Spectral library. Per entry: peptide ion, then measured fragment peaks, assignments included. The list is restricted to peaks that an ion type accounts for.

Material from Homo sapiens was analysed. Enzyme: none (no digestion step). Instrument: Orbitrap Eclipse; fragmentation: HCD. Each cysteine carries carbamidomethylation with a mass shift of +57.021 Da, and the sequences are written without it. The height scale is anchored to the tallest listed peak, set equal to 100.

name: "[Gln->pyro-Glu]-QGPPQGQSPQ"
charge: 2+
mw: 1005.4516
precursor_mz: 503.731
mz_values: [130.048, 147.075, 226.118, 227.103, 244.128, 266.113, 323.170, 331.161, 335.170, 363.167, 380.193, 491.226, 548.246, 763.342]
intensity_values: [10, 22, 15, 11, 100, 40, 17, 20, 12, 10, 21, 16, 13, 9]
annotation: ["y1-NH3", "y1", "y2-H2O", "y2-NH3", "y2", "b3", "int. PPQ", "y3", "a4", "b4", "int. GPPQ", "b5", "b6", "b8"]
Chance of being right: 0.99

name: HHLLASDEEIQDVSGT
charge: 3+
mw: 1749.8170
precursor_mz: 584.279
mz_values: [120.065, 159.078, 177.088, 242.151, 244.096, 246.112, 251.153, 275.128, 286.670, 343.166, 357.180, 370.205, 387.703, 388.212, 452.224, 460.210, 501.294, 516.750, 572.331, 659.369, 694.831, 701.360, 774.401, 903.441, 1032.485, 1145.575]
intensity_values: [23, 75, 21, 15, 27, 81, 12, 49, 14, 15, 31, 28, 18, 43, 24, 15, 54, 49, 32, 19, 38, 19, 52, 45, 100, 32]
annotation: ["y1", "y2-H2O", "y2", "b4-H2O++", "int. QD", "y3-H2O", "b4++", "b2", "b5++", "int. QDV", "int. IQD", "b3-H2O", "b7++", "b3", "b8++", "y5-H2O", "b4", "b9++", "b5", "b6", "b12++", "y7-H2O", "b7", "b8", "b9", "b10"]
Chance of being right: 0.99

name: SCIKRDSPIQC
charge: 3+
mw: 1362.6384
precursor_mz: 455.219
mz_values: [133.041, 179.047, 248.070, 289.097, 290.080, 314.668, 424.216, 463.730, 472.742, 529.276, 593.311, 847.405]
intensity_values: [37, 100, 34, 15, 38, 16, 20, 14, 21, 45, 24, 14]
annotation: ["imm C(cam)", "y1", "b2", "y2-H2O", "y2-NH3", "b5-NH3++", "b7++", "b8-H2O++", "b8++", "b9++", "b10++", "b7"]
Chance of being right: 0.98

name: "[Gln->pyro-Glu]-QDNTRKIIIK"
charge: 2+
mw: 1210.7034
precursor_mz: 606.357
mz_values: [130.084, 147.110, 227.065, 242.184, 260.195, 285.203, 341.106, 355.168, 373.279, 411.215, 420.221, 424.146, 442.156, 476.763, 493.328, 500.290, 533.307, 570.264, 581.233, 597.347, 598.263, 726.353, 811.441, 821.426, 822.418, 839.436, 924.522, 935.504, 952.517, 1037.603, 1065.599]
intensity_values: [55, 75, 5, 11, 50, 4, 7, 9, 10, 37, 45, 7, 12, 31, 7, 7, 10, 5, 8, 20, 28, 100, 61, 12, 16, 79, 65, 7, 94, 46, 38]
annotation: ["y1-NH3", "y1", "b2", "y2-H2O", "y2", "int. RK", "b3", "b6-NH3++", "y3", "b7-H2O++", "b7++", "b4-H2O", "b4", "b8++", "y8++", "int. NTRK", "b9++", "a5", "b5-NH3", "prec-H2O++", "b5", "b6", "a7", "b7-H2O", "b7-NH3", "b7", "a8", "b8-NH3", "b8", "a9", "b9"]
Chance of being right: 0.99